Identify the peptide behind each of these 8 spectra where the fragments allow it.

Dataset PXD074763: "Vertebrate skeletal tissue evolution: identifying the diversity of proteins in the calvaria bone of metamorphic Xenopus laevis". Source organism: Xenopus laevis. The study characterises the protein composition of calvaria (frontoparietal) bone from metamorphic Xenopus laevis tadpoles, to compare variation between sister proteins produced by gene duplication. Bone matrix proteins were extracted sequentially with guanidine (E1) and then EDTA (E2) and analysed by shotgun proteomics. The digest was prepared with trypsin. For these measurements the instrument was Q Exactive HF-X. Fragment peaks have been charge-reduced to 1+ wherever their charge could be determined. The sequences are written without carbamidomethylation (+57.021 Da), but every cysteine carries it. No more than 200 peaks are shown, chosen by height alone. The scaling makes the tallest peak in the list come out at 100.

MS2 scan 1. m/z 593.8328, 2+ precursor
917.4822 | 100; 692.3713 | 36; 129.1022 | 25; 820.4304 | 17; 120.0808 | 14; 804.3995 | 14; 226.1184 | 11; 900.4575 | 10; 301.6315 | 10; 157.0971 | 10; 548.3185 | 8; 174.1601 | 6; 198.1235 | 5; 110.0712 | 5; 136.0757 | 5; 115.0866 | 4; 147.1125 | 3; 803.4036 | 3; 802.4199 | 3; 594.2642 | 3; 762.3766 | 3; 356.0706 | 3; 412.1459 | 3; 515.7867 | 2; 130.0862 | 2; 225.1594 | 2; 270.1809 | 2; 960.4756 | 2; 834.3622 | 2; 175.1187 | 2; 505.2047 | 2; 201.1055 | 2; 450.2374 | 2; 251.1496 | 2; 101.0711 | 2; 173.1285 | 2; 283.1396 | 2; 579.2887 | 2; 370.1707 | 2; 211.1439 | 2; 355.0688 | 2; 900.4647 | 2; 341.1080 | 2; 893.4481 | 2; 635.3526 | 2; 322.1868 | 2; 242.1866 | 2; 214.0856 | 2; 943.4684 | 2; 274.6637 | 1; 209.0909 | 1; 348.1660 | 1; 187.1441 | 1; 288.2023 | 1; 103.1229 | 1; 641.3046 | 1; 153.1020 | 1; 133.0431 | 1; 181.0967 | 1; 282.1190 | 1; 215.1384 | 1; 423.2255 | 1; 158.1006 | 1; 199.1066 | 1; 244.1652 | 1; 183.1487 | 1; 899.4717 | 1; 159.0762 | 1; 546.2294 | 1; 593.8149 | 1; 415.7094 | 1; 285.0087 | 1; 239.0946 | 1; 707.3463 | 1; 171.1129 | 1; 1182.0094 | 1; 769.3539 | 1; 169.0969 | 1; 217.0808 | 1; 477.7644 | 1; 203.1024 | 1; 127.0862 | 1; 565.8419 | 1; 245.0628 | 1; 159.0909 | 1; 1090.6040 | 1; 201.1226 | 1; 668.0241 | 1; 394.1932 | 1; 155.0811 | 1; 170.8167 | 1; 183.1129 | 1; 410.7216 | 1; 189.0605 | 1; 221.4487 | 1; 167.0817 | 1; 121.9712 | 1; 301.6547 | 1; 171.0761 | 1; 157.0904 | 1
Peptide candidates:
* GVLPQGSPYRI (confidence 99%)
Peak identities:
m/z 101.0711: Q immonium
m/z 129.1022: a2
m/z 136.0757: Y immonium
m/z 157.0971: b2
m/z 158.1006: b2 iso1
m/z 183.1487: int. LP-CO
m/z 198.1235: int. PQ-CO
m/z 211.1439: int. LP
m/z 226.1184: int. PQ
m/z 242.1866: a3
m/z 270.1809: b3
m/z 283.1396: int. PQG
m/z 288.2023: y2
m/z 370.1707: int. PQGS
m/z 410.7216: y7²⁺
m/z 450.2374: y8-H2O²⁺
m/z 515.7867: y9²⁺
m/z 548.3185: y4
m/z 635.3526: y5
m/z 692.3713: y6
m/z 802.4199: y7-H2O
m/z 803.4036: y7-NH3
m/z 820.4304: y7
m/z 900.4575: y8-NH3
m/z 917.4822: y8

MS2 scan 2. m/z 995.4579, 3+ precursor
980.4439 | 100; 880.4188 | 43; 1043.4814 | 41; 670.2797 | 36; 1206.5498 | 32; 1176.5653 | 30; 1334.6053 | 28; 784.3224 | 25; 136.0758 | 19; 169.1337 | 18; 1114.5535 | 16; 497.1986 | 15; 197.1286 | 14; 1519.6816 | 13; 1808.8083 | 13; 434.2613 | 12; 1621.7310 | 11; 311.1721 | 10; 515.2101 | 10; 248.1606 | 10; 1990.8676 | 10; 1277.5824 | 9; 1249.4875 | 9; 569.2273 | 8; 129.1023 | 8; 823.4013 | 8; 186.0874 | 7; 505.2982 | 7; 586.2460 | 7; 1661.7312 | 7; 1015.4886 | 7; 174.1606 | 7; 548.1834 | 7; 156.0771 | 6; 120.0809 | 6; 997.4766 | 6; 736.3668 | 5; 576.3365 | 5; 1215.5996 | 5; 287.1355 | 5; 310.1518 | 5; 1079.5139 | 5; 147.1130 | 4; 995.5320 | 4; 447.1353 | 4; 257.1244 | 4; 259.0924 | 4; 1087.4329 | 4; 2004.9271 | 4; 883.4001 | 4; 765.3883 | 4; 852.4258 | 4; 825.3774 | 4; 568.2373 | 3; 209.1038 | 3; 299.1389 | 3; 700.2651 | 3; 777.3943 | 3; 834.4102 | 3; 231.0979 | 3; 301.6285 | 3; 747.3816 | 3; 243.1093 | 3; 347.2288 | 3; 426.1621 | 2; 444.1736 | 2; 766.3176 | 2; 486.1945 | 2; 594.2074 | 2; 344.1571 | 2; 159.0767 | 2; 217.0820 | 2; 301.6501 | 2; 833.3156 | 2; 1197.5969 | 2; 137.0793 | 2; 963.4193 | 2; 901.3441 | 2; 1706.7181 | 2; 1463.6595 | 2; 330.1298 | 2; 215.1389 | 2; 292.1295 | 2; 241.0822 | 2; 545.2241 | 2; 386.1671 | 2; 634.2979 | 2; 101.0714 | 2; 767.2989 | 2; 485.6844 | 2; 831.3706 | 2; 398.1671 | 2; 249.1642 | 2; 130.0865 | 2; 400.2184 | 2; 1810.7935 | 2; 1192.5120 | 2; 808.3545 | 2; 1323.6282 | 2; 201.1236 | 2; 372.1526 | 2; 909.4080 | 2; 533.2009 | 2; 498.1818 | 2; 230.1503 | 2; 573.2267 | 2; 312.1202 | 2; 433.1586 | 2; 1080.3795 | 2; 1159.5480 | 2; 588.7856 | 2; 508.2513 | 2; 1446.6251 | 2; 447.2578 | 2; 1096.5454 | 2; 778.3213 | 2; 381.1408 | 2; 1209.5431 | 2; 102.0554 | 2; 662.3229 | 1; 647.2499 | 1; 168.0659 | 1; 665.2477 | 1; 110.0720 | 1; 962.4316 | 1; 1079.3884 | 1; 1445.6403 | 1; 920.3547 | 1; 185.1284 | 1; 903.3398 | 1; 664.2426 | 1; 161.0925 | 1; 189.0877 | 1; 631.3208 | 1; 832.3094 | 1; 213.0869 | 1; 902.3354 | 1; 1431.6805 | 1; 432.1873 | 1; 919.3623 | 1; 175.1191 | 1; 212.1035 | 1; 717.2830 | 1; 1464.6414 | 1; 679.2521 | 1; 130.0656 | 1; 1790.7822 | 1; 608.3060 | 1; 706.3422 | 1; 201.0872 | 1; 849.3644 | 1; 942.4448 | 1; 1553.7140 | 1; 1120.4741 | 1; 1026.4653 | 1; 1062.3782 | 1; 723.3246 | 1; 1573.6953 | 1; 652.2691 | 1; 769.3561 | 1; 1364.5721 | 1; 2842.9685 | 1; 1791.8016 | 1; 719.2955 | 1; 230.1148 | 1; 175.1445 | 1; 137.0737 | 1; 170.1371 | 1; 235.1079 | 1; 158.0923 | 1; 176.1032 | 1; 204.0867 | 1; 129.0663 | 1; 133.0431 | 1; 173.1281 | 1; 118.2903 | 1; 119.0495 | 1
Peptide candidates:
* MSSSPHLSGYYGVRRSFLDSDCYATK (confidence 30%)
* another sequence or form (confidence 70%)
Peak identities:
m/z 110.0720: H immonium
m/z 120.0809: F immonium
m/z 129.1023: y1-H2O
m/z 130.0865: y1-NH3
m/z 133.0431: C(cam) immonium
m/z 136.0758: Y immonium
m/z 137.0793: Y immonium iso1
m/z 147.1130: y1
m/z 230.1503: y2-H2O
m/z 248.1606: y2
m/z 249.1642: y2 iso1
m/z 723.3246: y12-NH3²⁺
m/z 1079.5139: y18²⁺
m/z 1114.5535: b20²⁺
m/z 1192.5120: b11-H2O
m/z 1445.6403: y12-NH3

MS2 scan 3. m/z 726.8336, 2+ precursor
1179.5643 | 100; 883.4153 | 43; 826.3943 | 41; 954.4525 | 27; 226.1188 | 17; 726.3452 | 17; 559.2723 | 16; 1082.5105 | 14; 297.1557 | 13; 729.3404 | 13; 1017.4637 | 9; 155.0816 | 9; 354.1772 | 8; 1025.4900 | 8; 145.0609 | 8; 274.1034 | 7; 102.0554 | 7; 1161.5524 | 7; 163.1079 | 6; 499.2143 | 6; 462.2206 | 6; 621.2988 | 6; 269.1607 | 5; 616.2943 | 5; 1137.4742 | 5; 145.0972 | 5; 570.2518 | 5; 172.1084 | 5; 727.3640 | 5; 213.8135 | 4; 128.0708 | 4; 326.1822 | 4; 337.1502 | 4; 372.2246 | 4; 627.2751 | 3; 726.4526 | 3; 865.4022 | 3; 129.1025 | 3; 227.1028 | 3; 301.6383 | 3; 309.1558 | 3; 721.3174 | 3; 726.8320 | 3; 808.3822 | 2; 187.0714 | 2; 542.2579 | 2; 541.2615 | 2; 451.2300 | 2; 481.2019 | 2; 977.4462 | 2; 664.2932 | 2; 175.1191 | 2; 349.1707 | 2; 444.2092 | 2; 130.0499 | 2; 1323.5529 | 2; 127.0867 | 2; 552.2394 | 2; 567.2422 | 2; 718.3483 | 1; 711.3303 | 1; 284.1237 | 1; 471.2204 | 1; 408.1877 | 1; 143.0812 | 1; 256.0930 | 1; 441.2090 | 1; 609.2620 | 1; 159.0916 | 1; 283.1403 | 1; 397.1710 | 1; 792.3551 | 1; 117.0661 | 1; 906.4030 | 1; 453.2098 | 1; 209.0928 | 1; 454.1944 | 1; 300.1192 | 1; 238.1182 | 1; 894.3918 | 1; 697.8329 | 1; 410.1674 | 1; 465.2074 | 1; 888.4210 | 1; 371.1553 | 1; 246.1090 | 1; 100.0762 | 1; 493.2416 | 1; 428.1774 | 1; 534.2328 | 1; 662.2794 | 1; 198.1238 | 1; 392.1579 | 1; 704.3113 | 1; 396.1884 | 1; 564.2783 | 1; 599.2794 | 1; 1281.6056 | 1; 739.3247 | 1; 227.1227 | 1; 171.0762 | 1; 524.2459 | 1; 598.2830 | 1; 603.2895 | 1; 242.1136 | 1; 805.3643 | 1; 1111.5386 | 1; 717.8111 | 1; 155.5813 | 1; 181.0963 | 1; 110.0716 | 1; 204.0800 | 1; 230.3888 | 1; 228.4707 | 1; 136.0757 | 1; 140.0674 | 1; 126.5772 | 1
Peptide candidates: not identified

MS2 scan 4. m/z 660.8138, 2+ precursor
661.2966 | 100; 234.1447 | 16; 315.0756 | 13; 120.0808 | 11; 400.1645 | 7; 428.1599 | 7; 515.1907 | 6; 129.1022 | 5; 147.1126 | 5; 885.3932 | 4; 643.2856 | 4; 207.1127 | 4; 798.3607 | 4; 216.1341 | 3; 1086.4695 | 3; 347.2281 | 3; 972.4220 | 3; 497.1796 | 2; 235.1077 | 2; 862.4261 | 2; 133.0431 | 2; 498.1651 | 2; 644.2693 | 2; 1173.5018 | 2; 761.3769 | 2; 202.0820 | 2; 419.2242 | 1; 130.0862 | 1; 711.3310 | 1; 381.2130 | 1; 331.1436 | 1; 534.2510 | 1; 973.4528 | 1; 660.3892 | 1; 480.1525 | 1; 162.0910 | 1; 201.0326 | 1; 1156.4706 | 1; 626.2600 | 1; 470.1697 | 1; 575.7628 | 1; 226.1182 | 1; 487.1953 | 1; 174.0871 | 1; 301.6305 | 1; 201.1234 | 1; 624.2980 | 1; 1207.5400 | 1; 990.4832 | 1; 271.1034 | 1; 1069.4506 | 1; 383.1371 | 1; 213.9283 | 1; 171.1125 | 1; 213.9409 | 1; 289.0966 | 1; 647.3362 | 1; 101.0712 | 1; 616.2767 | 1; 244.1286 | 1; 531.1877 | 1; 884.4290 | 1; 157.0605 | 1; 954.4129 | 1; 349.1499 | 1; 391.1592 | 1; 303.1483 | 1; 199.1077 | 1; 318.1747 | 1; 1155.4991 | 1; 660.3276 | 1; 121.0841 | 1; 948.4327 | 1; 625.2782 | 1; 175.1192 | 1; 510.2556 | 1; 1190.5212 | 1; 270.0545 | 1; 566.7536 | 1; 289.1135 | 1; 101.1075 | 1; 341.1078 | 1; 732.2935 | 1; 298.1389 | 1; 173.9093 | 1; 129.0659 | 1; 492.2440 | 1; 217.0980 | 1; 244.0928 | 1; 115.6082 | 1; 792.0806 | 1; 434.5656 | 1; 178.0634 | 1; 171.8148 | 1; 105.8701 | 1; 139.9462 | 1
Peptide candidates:
* LGCQTNLDTGNK (confidence 99%)
Peak identities:
m/z 101.0712: Q immonium
m/z 101.1075: K immonium
m/z 129.1022: y1-H2O
m/z 130.0862: y1-NH3
m/z 133.0431: C(cam) immonium
m/z 147.1126: y1
m/z 171.1125: b2
m/z 244.1286: y2-NH3
m/z 303.1483: a3
m/z 318.1747: y3
m/z 331.1436: b3
m/z 419.2242: y4
m/z 534.2510: y5
m/z 566.7536: y10-H2O²⁺
m/z 575.7628: y10²⁺
m/z 647.3362: y6
m/z 761.3769: y7
m/z 862.4261: y8
m/z 973.4528: y9-NH3
m/z 990.4832: y9
m/z 1207.5400: y11

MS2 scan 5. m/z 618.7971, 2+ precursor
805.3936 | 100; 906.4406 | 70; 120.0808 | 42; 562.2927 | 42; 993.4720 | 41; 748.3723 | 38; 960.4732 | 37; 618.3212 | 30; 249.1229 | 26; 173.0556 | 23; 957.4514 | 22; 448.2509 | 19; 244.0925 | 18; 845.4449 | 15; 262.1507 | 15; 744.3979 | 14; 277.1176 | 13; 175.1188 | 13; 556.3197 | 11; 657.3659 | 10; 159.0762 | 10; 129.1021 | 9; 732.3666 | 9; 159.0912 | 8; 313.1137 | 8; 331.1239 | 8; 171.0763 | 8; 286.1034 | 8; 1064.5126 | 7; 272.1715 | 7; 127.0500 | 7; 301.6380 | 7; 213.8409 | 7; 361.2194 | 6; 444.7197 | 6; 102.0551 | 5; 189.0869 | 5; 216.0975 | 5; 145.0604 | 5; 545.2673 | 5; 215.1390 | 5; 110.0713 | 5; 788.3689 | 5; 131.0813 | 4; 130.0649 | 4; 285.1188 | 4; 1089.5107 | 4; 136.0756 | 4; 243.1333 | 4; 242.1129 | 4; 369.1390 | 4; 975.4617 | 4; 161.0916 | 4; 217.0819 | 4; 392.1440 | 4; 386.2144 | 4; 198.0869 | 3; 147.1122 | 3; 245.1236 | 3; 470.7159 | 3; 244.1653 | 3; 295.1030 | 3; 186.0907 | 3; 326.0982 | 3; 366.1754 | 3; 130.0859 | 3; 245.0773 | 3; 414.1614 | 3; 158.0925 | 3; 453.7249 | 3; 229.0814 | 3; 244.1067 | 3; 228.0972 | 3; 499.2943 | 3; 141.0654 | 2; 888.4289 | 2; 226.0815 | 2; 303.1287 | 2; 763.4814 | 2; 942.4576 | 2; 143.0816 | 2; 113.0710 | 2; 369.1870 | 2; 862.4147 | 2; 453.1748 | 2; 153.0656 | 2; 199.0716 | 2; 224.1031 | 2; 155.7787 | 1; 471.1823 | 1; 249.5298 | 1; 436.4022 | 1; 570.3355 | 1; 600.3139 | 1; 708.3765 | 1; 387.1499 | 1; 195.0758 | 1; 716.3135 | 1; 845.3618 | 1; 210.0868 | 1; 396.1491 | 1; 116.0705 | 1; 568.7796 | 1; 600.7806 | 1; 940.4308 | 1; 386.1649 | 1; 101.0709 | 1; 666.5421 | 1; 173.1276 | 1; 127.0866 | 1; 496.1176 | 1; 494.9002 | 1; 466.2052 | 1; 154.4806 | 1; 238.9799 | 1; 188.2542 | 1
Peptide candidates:
* FEDTSTGINPR (confidence 99%)
Peak identities:
m/z 102.0551: E immonium
m/z 120.0808: F immonium
m/z 158.0925: y1-NH3
m/z 175.1188: y1
m/z 249.1229: a2
m/z 272.1715: y2
m/z 277.1176: b2
m/z 369.1870: y3-NH3
m/z 386.2144: y3
m/z 392.1440: b3
m/z 499.2943: y4
m/z 556.3197: y5
m/z 657.3659: y6
m/z 744.3979: y7
m/z 845.4449: y8
m/z 942.4576: y9-H2O
m/z 960.4732: y9
m/z 1089.5107: y10

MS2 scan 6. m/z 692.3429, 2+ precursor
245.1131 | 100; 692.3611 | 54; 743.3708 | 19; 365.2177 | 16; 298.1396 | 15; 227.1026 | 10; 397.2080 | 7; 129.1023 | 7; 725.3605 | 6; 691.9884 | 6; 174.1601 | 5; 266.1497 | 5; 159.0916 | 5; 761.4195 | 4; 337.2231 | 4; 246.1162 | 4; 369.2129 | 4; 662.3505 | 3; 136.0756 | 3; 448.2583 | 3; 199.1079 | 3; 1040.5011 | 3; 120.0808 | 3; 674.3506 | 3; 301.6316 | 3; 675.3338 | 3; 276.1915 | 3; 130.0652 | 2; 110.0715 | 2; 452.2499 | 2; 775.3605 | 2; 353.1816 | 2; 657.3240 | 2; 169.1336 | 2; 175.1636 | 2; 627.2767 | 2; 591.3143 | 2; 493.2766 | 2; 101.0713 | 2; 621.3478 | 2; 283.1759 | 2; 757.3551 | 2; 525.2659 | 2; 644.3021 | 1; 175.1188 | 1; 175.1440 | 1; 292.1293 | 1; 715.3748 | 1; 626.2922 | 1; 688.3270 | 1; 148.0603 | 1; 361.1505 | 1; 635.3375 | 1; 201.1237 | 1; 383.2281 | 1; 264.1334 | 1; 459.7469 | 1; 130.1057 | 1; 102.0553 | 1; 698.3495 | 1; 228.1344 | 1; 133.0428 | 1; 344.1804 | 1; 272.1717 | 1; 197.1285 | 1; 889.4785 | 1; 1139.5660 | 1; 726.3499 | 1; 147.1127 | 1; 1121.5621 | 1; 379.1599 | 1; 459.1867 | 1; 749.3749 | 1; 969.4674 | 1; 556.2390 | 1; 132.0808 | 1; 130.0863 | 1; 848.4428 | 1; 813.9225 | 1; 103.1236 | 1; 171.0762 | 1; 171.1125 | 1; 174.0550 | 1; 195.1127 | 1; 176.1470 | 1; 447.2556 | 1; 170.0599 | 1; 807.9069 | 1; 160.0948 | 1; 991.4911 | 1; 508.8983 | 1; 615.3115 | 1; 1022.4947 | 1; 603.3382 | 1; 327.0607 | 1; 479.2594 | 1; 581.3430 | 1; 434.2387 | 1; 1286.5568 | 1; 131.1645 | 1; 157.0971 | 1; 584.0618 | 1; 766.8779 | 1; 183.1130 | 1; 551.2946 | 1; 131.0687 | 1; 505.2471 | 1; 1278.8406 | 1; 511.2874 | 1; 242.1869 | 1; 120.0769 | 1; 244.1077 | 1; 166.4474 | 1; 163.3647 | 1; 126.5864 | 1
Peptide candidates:
* QYSPPAVPEAVPE (confidence 99%)
Peak identities:
m/z 101.0713: a1
m/z 102.0553: E immonium
m/z 136.0756: Y immonium
m/z 148.0603: y1
m/z 169.1336: int. VP-CO
m/z 171.1125: int. AV
m/z 195.1127: int. PP
m/z 197.1285: int. VP
m/z 227.1026: y2-H2O
m/z 245.1131: y2
m/z 246.1162: y2 iso1
m/z 264.1334: a2
m/z 266.1497: int. PPA
m/z 292.1293: b2
m/z 298.1396: int. PEA
m/z 344.1804: y3
m/z 353.1816: int. SPPA
m/z 361.1505: b3-H2O
m/z 365.2177: int. PPAV
m/z 379.1599: b3
m/z 397.2080: y4-H2O
m/z 459.1867: b4-NH3
m/z 556.2390: b5-NH3
m/z 591.3143: int. PPAVPE
m/z 626.2922: b6-H2O
m/z 627.2767: b6-NH3
m/z 644.3021: b6
m/z 715.3748: a7
m/z 725.3605: b7-H2O
m/z 726.3499: b7-NH3
m/z 743.3708: b7
m/z 969.4674: b9
m/z 1022.4947: b10-H2O
m/z 1040.5011: b10
m/z 1121.5621: b11-H2O
m/z 1139.5660: b11

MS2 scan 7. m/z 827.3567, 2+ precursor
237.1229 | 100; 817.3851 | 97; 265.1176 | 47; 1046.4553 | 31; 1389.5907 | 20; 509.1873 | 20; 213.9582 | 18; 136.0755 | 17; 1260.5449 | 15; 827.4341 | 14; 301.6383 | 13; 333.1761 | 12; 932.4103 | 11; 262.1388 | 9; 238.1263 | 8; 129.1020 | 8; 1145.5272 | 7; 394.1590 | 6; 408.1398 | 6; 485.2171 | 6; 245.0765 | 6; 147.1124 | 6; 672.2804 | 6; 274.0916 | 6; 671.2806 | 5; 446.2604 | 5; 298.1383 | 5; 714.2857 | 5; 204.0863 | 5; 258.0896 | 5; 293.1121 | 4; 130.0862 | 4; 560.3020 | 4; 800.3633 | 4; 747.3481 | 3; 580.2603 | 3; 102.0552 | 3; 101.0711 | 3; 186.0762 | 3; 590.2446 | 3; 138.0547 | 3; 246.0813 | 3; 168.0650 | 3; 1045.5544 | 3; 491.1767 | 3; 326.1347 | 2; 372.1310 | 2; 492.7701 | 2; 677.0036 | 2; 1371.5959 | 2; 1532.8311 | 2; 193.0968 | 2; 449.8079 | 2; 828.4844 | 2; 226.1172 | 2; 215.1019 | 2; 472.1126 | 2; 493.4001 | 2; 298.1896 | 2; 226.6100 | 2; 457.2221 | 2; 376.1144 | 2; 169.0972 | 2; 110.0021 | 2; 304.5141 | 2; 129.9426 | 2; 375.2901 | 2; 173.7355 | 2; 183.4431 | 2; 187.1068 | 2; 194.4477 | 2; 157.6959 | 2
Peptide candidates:
* TYEDVNDPCNLADK (confidence 99%)
Peak identities:
m/z 102.0552: E immonium
m/z 129.1020: y1-H2O
m/z 130.0862: y1-NH3
m/z 136.0755: Y immonium
m/z 147.1124: y1
m/z 187.1068: int. DV-CO
m/z 215.1019: int. DV
m/z 237.1229: a2
m/z 238.1263: a2 iso1
m/z 245.0765: int. ED
m/z 258.0896: int. PC
m/z 262.1388: y2
m/z 265.1176: b2
m/z 293.1121: int. YE
m/z 333.1761: y3
m/z 372.1310: int. PCN
m/z 394.1590: b3
m/z 408.1398: int. YED
m/z 446.2604: y4
m/z 485.2171: int. PCNL
m/z 491.1767: b4-H2O
m/z 509.1873: b4
m/z 560.3020: y5
m/z 590.2446: b5-H2O
m/z 671.2806: int. PCNLAD
m/z 800.3633: y7-NH3
m/z 817.3851: y7
m/z 932.4103: y8
m/z 1046.4553: y9
m/z 1145.5272: y10
m/z 1260.5449: y11
m/z 1389.5907: y12

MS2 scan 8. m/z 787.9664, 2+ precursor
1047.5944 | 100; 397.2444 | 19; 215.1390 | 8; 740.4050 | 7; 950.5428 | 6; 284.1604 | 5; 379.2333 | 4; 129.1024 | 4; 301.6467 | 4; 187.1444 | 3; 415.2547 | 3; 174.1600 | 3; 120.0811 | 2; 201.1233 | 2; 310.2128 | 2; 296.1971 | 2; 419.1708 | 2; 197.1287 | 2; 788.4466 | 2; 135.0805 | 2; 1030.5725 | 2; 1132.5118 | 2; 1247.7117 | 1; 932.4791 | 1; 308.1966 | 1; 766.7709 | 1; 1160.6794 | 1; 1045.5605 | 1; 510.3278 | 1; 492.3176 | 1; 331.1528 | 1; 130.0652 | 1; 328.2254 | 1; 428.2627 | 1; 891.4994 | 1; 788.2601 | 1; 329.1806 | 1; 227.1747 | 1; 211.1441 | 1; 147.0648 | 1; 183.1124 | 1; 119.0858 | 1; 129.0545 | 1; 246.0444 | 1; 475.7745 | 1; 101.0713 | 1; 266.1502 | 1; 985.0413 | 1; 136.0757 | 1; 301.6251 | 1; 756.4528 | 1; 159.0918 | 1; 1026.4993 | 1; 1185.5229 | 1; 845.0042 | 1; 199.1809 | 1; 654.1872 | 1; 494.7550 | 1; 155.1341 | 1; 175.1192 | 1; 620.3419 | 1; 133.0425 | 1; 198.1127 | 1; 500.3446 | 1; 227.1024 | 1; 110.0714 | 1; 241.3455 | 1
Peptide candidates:
* ITISIPPLPSQPGVR (confidence 90%)
Peak identities:
m/z 101.0713: Q immonium
m/z 175.1192: y1
m/z 183.1124: int. IS-H2O
m/z 187.1444: a2
m/z 197.1287: b2-H2O
m/z 201.1233: int. IS
m/z 211.1441: int. IP
m/z 215.1390: b2
m/z 308.1966: int. IPP
m/z 310.2128: b3-H2O
m/z 328.2254: b3
m/z 397.2444: b4-H2O
m/z 415.2547: b4
m/z 428.2627: y4
m/z 475.7745: y9²⁺
m/z 510.3278: b5-H2O
m/z 620.3419: int. PPLPSQ
m/z 740.4050: y7
m/z 950.5428: y9
m/z 1030.5725: y10-NH3
m/z 1047.5944: y10
m/z 1160.6794: y11
m/z 1247.7117: y12